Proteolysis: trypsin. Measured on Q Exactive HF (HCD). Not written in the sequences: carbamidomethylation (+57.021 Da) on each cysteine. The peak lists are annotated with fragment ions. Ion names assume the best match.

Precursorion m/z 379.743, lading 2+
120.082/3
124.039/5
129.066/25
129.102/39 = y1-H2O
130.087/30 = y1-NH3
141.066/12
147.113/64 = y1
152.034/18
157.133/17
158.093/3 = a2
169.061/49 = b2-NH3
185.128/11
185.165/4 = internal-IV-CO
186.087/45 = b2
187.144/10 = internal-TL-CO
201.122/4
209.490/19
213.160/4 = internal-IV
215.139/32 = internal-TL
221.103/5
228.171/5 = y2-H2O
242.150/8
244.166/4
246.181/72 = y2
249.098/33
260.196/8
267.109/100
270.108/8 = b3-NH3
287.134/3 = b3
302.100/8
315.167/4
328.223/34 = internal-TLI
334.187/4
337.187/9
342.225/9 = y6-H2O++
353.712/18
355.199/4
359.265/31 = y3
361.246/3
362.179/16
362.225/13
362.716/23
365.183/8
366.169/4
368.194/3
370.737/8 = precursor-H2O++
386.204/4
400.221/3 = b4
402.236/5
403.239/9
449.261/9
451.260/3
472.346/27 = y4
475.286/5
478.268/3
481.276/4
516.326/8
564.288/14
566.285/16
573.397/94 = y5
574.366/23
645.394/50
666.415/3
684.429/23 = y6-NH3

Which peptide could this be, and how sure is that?
GQTLIVK (very strong)